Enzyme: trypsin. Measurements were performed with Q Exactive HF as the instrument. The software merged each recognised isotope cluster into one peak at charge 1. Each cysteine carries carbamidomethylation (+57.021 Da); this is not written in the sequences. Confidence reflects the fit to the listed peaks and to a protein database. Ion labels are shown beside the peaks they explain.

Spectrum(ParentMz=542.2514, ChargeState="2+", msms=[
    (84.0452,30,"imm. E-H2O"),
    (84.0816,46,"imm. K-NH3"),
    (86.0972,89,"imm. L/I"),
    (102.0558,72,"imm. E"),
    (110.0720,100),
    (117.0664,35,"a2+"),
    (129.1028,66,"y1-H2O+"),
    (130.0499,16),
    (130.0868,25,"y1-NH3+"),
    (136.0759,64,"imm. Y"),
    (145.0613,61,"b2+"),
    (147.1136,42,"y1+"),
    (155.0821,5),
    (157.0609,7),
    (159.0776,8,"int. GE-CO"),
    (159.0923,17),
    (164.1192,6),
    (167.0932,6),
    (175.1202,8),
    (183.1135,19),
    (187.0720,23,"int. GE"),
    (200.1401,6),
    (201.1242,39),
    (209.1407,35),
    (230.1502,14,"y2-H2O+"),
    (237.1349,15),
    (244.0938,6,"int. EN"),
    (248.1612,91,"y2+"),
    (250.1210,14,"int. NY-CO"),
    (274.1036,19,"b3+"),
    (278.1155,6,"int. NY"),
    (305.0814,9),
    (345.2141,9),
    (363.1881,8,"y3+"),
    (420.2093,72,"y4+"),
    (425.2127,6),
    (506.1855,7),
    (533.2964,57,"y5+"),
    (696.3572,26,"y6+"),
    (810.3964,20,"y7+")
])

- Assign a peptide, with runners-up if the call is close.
  SGENYIGDTK [0.99]

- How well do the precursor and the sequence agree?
  The calculated m/z comes out at 542.2513, for an error of +0.2 ppm.

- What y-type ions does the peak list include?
  y1, y2, y3, y4, y5, y6 and y7.

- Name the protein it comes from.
  Uncharacterized protein (SMACR_05066, A0A8S8ZZA4), residues 63 to 72.

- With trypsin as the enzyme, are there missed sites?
  The peptide contains none.